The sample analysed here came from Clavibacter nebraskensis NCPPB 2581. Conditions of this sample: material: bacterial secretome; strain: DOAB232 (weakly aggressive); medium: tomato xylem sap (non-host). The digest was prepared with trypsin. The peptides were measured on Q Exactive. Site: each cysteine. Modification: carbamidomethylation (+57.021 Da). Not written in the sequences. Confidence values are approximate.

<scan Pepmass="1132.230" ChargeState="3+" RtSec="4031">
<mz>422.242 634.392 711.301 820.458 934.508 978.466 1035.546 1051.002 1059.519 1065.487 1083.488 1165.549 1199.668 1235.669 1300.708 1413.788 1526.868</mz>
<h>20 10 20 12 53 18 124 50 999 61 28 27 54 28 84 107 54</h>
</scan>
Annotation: 422.242: y4 | 634.392: y6 | 820.458: y8 | 934.508: y10 | 1035.546: y11 | 1235.669: y13 | 1059.519: y22 2+ | 1051.002: y22-NH3 2+
Peptide: VSPDGDVYAFLLPPTNEGDATTVTGGGELVGAFK
Assignment confidence: 0.60
Other possibilities: something unlisted (0.40)